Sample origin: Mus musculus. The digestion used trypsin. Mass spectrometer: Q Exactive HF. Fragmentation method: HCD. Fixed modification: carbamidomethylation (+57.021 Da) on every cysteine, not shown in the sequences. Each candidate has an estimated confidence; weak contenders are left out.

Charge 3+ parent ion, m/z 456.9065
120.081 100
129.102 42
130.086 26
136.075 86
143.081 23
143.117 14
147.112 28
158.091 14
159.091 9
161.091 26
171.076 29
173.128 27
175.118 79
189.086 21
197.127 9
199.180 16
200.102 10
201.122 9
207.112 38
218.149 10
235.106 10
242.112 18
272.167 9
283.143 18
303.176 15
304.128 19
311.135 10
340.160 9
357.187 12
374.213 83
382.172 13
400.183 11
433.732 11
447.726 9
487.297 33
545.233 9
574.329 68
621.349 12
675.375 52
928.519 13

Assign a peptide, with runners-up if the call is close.
STAYSALTSIAQR (0.99)

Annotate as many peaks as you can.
[(175.118, "y1+"), (303.176, "y2+"), (374.213, "y3+"), (487.297, "y4+"), (574.329, "y5+"), (675.375, "y6+"), (189.086, "b2+"), (158.091, "y1-NH3+"), (357.187, "y3-NH3+"), (928.519, "y9-H2O+"), (171.076, "b2-H2O+"), (242.112, "b3-H2O+"), (161.091, "a2+"), (173.128, "int SI-CO"), (200.102, "int AQ"), (201.122, "int SI"), (207.112, "int AY-CO"), (235.106, "int AY"), (136.075, "imm(Y)")]

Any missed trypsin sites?
There are none.

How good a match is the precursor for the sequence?
The m/z should be 456.9088 in theory, so the error is -5.0 ppm.